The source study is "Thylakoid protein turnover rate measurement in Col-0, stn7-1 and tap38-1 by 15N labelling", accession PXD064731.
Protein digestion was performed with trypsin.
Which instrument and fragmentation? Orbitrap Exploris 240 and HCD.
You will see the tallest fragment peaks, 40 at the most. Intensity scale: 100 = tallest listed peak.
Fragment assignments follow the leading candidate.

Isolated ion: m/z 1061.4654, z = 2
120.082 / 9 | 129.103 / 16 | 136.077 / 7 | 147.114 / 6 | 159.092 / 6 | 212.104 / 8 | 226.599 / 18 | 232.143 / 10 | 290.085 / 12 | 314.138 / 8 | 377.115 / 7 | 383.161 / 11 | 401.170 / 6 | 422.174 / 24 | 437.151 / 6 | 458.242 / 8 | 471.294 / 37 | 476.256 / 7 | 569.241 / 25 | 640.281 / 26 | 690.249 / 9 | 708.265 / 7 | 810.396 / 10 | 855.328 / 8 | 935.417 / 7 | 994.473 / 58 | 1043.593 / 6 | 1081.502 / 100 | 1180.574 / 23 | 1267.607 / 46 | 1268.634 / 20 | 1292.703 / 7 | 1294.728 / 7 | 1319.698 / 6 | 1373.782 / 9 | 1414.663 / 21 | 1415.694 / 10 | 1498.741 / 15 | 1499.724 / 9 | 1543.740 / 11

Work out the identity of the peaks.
[(147.114, "y1"), (422.174, "y3"), (569.241, "y4"), (640.281, "y5"), (810.396, "y7"), (994.473, "y9"), (1081.502, "y10"), (1180.574, "y11"), (1267.607, "y12"), (1414.663, "y13"), (1543.740, "y14"), (708.265, "b6"), (855.328, "b7"), (129.103, "y1-18"), (314.138, "b3-18"), (401.170, "b4-18"), (690.249, "b6-18"), (290.085, "int C(+57.02)E"), (377.115, "int SC(+57.02)E"), (437.151, "int C(+57.02)EF"), (120.082, "imm. F")]

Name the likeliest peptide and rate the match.
ETTSC(+57.02)EFSVSPSGLAFC(+57.02)DK
Estimated probability: 0.99

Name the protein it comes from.
Peptidyl-prolyl cis-trans isomerase FKBP13, chloroplastic (FKBP13, Q9SCY2), residues 80 to 98; it is shared, with other genes numbering 2.